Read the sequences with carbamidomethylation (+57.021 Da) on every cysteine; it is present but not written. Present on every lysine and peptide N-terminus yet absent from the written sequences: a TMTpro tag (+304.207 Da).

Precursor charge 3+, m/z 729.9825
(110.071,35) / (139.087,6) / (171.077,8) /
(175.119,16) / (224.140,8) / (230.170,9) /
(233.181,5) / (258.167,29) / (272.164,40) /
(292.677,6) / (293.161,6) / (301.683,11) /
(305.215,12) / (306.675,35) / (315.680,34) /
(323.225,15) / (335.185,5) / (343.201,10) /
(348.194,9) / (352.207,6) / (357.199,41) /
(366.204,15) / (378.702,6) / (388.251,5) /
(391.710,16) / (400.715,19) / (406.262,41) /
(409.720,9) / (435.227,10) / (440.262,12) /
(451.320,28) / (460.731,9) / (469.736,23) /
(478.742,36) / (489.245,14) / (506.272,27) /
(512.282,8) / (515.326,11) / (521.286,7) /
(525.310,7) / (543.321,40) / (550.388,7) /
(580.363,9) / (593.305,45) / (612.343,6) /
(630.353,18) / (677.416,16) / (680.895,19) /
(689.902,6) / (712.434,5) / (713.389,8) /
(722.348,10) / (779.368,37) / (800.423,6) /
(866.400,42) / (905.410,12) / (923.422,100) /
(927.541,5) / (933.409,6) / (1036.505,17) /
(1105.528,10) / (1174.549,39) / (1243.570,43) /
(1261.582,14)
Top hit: THST(+79.97)SSS(+79.97)LGSGESPFSR, outside chance / THSTS(+79.97)SS(+79.97)LGSGESPFSR, outside chance / THSTSS(+79.97)S(+79.97)LGSGESPFSR, outside chance / THST(+79.97)SS(+79.97)SLGSGESPFSR, outside chance
The peaks do not settle the modification site.
Fragment assignments (top candidate): 175.119 = y(1) +R | 506.272 = y(4) +PFS | 593.305 = y(5) +S | 722.348 = y(6) +E | 779.368 = y(7) +G | 866.400 = y(8) +S | 923.422 = y(9) +G | 1036.505 = y(10) +L | 406.262 = b(1) +T | 543.321 = b(2) +H | 272.164 = b(2) 2+ | 630.353 = b(3) +S | 315.680 = b(3) 2+ | 489.245 = y(4)-NH3 | 905.410 = y(9)-H2O | 1105.528 = y(11)-H3PO4 | 525.310 = b(2)-H2O | 612.343 = b(3)-H2O | 306.675 = b(3)-H2O 2+ | 713.389 = b(4)-H3PO4 | 357.199 = b(4)-H3PO4 2+ | 800.423 = b(5)-H3PO4 | 400.715 = b(5)-H3PO4 2+ | 515.326 = a(2) | 110.071 = imm. H | 305.215 = cleaved tag

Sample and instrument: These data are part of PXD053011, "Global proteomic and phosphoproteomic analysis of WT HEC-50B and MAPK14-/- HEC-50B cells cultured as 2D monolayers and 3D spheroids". This one is from Homo sapiens. Conditions of this sample: strain: HEC-50B; material: cells; time: 12 days culture; extract: phosphopeptides (Fe-NTA enrichment); mixed conditions: wild type and MAPK14 knockout, 2D monolayer and 3D spheroid; fraction: 4. enzyme=trypsin. Measured on Orbitrap Exploris 480 (HCD).